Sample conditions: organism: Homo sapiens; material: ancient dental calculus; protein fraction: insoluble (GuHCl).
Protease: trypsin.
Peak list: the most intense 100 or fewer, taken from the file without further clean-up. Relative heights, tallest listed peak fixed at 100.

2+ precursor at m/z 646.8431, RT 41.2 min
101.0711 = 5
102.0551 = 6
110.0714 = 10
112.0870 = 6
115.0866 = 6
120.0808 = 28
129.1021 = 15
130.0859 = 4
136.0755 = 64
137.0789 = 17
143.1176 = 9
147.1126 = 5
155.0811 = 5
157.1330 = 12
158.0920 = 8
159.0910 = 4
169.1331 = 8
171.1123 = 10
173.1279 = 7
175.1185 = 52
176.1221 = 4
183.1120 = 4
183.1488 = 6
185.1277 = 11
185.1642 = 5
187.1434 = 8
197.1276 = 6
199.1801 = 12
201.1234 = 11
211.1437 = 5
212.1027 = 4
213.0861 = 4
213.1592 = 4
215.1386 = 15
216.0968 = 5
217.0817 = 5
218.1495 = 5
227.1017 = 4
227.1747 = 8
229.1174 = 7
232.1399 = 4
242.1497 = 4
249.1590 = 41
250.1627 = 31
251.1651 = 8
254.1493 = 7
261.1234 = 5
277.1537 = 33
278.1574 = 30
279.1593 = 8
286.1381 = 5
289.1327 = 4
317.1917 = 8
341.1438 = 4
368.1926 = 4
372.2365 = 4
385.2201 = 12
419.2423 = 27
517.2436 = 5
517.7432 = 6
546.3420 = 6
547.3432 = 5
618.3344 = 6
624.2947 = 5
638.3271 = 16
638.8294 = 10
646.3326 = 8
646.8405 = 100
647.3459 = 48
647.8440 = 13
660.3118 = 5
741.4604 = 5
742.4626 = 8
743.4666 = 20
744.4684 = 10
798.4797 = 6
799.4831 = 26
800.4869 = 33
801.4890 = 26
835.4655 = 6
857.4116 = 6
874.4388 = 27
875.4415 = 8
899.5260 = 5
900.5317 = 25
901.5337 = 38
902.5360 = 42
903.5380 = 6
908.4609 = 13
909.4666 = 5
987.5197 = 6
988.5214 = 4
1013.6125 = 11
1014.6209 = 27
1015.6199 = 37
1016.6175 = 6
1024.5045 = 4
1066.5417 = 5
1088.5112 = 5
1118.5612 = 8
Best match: RIDNFIDLMR
ID confidence: near certain
Close rivals: none close
Molecular formula: C56H93N17O16S
Calculated mass: 1291.6707 Da
Mass error: +0.7 ppm
Residues whose order the peaks leave open: R1-D3, N4-D7
Fragment annotation:
646.8405 → precursor^2
175.1185 → y1
647.3459 → precursor^2 isotope
120.0808 → F immonium
874.4388 → b7
419.2423 → y3
638.3271 → precursor-NH3^2
647.8440 → precursor^2 2nd isotope
908.4609 → y7
385.2201 → b3
638.8294 → precursor-NH3^2 isotope
875.4415 → b7 isotope
158.0920 → y1-NH3
1118.5612 → b9
987.5197 → b8
857.4116 → b7-NH3
112.0870 → R-NH3 immonium
517.2436 → y4-NH3
909.4666 → y7 isotope
176.1221 → y1 isotope
988.5214 → b8 isotope
368.1926 → b3-NH3
289.1327 → y2-NH3